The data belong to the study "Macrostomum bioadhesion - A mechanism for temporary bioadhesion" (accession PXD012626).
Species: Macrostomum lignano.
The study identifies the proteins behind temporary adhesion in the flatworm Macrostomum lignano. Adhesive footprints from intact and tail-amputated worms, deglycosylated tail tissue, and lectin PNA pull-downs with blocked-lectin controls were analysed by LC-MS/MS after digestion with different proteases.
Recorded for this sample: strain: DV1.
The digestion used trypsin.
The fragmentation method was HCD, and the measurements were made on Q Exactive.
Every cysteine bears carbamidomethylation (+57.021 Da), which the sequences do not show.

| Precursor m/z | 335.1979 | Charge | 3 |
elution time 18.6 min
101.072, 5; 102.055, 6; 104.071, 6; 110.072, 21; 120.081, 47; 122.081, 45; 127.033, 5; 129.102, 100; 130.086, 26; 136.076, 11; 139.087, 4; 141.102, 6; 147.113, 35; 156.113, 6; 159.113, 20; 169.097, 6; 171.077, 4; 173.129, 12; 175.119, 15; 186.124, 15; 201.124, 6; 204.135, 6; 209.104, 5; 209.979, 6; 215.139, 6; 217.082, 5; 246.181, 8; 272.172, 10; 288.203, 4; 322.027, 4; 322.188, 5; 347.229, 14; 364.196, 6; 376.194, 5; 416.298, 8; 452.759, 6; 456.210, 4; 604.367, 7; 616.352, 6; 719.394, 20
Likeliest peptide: VGKDGSITVK, very high, 99%
Modified residues: none
Monoisotopic mass: 1002.5710 Da
Precursor mass error: +0.9 ppm
Explained intensity: 48%
Bond coverage: 6 of 9
Measured neutral mass: 1002.572 Da
Residues the ladder does not order: G2-K3, G5-I7
Annotation:
- 147.113: y1
- 246.181: y2
- 347.229: y3
- 604.367: y6
- 719.394: y7
- 452.759: y9^2
- 130.086: y1-NH3
- 139.087: b2-H2O
- 129.102: a2
- 173.129: internal SI-CO
- 186.124: internal GK
- 201.124: internal SI
- 215.139: internal IT